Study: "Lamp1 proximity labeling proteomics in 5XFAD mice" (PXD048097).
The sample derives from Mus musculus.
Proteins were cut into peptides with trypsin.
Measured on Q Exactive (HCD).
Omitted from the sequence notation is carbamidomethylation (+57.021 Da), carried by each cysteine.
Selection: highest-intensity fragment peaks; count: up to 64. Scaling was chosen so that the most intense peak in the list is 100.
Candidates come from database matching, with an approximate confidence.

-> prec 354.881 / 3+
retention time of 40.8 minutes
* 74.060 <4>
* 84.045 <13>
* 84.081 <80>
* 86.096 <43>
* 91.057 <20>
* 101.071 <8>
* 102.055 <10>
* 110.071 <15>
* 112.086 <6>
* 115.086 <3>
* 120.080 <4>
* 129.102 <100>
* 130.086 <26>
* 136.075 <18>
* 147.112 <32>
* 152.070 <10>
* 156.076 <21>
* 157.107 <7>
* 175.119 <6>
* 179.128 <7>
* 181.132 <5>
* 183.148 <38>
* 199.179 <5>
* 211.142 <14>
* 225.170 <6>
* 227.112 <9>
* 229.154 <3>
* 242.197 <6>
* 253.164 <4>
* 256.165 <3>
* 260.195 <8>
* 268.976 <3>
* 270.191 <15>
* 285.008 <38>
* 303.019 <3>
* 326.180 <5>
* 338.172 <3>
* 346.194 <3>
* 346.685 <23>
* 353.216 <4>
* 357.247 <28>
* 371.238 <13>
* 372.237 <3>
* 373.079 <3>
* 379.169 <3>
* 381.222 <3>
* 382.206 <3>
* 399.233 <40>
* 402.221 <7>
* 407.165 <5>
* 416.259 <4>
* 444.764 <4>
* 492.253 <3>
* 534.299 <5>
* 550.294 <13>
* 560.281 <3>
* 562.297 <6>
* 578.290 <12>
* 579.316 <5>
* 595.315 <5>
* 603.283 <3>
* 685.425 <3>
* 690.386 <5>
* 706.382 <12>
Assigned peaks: none
Putative peptide: not identified
Measured neutral mass: 1061.621 Da